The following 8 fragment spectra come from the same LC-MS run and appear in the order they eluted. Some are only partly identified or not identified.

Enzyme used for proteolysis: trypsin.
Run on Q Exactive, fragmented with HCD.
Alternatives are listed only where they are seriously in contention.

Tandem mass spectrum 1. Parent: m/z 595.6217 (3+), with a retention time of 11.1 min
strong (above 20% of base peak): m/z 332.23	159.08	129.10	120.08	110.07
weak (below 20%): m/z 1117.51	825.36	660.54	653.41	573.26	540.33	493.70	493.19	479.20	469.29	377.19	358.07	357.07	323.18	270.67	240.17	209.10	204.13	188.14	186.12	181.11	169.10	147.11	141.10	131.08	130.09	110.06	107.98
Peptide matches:
  TGEERHDC(+57.02)FLAHK(+57.02)K (likely)
Ions assigned:
ion	m/z
immonium H	110.07
immonium F	120.08
y1-H2O	129.10
y2	332.23
b2	159.08
internal HK(+57.02)	323.18
y1-NH3	130.09
internal AH	209.10
a2	131.08
b7	825.36
y4	540.33
b8++	493.19
internal AH-CO	181.11
y5	653.41
y1	147.11
b5	573.26
y3	469.29
y4++	270.67

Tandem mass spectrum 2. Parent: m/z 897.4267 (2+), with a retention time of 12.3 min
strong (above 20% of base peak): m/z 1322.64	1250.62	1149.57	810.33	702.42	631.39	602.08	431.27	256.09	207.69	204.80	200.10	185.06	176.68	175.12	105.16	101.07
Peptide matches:
  DSAQAATGEC(+57.02)TATVAK(+57.02)R (possible)
Ions assigned:
ion	m/z
b3-H2O	256.09
immonium Q	101.07
y1	175.12
y11	1250.62
b2-H2O	185.06
y10	1149.57
internal AQ	200.10
y3	431.27
y6	702.42
y5	631.39

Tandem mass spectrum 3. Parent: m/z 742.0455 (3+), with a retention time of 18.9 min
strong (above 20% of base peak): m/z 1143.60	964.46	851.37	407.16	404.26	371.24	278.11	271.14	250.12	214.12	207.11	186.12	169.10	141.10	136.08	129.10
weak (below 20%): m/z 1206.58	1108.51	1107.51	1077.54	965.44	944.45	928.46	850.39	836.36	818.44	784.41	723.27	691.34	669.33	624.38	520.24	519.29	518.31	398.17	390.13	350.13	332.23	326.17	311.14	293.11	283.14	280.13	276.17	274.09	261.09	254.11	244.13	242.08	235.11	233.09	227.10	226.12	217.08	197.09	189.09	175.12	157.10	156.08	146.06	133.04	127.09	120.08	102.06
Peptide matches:
  NVGVSFYADKPEVTQEQK(+57.02)K (possible)
Ions assigned:
ion	m/z
a2	186.12
b2	214.12
immonium Y	136.08
y1-H2O	129.10
y9	1143.60
b3	271.14
immonium F	120.08
internal GVS-H2O	226.12
internal GVS	244.13
b2-NH3	197.09
y2	332.23
y6	818.44
internal YAD	350.13
b3-NH3	254.11
internal SFY	398.17
immonium E	102.06
internal PEV	326.17

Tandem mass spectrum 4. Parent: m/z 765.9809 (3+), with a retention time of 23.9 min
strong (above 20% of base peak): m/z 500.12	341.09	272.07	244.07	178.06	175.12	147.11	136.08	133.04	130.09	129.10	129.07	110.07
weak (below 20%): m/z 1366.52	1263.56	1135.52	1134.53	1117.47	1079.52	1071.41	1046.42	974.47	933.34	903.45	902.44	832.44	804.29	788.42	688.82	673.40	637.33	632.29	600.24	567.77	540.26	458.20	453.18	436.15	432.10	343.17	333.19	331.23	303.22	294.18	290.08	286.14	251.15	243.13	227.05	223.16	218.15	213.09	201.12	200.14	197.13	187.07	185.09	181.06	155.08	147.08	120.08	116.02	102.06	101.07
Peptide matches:
  C(+39.99)TDDVRPEDC(+57.02)YHGAGELYR (unlikely)
  KSPC(+57.02)ESNNENDEM(+15.99)QETPNR picked at isotope +1 (unlikely)
Ions assigned (best match):
ion	m/z
immonium H	110.07
immonium C(cam)	133.04
immonium Y	136.08
y1	175.12
immonium E	102.06
a1	116.02
y8 iso1	903.45
y8	902.44
y5	637.33
b9	1071.41
b2-H2O	227.05

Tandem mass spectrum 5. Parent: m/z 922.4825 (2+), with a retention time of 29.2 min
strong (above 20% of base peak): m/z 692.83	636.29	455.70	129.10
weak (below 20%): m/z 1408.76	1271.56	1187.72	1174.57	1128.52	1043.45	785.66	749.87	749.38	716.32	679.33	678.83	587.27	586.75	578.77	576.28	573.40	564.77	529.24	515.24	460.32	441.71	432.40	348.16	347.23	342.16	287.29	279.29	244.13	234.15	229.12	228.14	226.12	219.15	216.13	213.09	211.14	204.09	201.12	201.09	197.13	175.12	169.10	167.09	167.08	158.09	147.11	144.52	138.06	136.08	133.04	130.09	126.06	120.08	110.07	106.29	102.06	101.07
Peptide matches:
  VESDREH(+57.02)FVDLLLSK (likely)
Ions assigned:
ion	m/z
b10++	636.29
b7++	455.70
y1-H2O	129.10
b11++	692.83
y2	234.15
b8++	529.24
y1	147.11
immonium F	120.08
y3	347.23
immonium H	110.07
b9++	578.77
b2	229.12
a2	201.12
y1-NH3	130.09
b10	1271.56
y2-H2O	216.13
b6	716.32
immonium E	102.06
y5	573.40
y4	460.32
internal H(+57.02)F	342.16

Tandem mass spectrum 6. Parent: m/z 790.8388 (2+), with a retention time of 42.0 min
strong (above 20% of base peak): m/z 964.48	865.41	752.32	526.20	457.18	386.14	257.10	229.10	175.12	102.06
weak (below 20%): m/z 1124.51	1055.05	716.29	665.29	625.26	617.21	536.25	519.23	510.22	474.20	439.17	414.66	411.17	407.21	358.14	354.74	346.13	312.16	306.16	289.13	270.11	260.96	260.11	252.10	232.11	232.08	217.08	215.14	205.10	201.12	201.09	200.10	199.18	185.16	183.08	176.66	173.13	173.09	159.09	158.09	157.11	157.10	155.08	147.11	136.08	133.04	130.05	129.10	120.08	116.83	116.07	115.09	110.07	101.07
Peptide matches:
  C(+39.99)LEAC(+57.02)VISEETMR (likely)
Ions assigned:
ion	m/z
b3	386.14
y7	865.41
y6	752.32
a2	229.10
b2	257.10
b4	457.18
immonium E	102.06
y8	964.48
y1	175.12
y4	536.25
immonium C(cam)	133.04
y5	665.29
internal C(+57.02)V-CO	232.11
y3	407.21
y9	1124.51
internal EA	201.09
a3	358.14
internal AC(+57.02)	232.08
y2-NH3	289.13
internal C(+57.02)V	260.11
internal LEAC(+57.02)	474.20
y2	306.16
internal IS	201.12
y1-NH3	158.09
internal IS-CO	173.13
y4-NH3	519.23
internal SEE	346.13
internal EA-H2O	183.08
b4-H2O	439.17
b5	617.21
internal SE	217.08
internal EA-CO	173.09
y1-H2O	157.11

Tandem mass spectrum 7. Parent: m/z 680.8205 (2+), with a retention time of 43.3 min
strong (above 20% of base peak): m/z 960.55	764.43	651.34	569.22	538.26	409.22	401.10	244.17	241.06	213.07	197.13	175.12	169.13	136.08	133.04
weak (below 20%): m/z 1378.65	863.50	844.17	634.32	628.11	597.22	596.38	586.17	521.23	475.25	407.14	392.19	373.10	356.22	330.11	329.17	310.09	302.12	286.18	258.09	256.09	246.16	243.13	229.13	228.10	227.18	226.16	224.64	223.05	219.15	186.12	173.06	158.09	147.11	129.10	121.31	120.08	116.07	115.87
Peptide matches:
  C(+39.99)PC(+57.02)PVLLEYAR (likely)
Ions assigned:
ion	m/z
internal PV-CO	169.13
y6	764.43
b3	401.10
y5	651.34
immonium C(cam)	133.04
y8	960.55
a2	213.07
y4	538.26
b2	241.06
y1	175.12
y3	409.22
immonium Y	136.08
a5	569.22
internal PV	197.13
y7	863.50
a3	373.10
internal LE	243.13
y2-NH3	229.13
y2	246.16
b5	597.22
y1-NH3	158.09
internal LLE	356.22
internal LL	227.18
y5-NH3	634.32
y4-NH3	521.23
y3-NH3	392.19
b2-H2O	223.05
internal PC(+57.02)	258.09

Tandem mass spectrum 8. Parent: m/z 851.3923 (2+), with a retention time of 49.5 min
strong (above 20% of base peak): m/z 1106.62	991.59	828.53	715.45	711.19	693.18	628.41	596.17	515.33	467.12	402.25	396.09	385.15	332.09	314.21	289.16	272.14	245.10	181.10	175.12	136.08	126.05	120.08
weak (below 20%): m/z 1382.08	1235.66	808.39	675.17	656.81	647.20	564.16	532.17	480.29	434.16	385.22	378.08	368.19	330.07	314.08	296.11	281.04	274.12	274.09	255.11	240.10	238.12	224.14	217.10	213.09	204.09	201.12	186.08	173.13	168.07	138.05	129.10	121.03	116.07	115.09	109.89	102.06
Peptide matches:
  M(+15.99)PC(+47.98)AEDYLSLILNR (probable)
Chemical formula: C71H116N18O26S2 | Cleavages seen: 12 of 13
Ions assigned:
ion	m/z
y3	402.25
y6	715.45
b6	711.19
y4	515.33
b2-CH4SO	181.10
y8	991.59
b2	245.10
y7	828.53
b3	396.09
y1	175.12
y2	289.16
immonium Y	136.08
b4	467.12
y5	628.41
y2-NH3	272.14
b3-CH4SO	332.09
b6-H2O	693.18
b5	596.17
y9	1106.62
internal LSL	314.21
y3-NH3	385.22
internal LS	201.12
immonium E	102.06
y10	1235.66
b6-CH4SO	647.20
b5-CH4SO	532.17
internal LS-CO	173.13
a2	217.10
internal PC(+47.98)AED	564.16
b3-H2O	378.08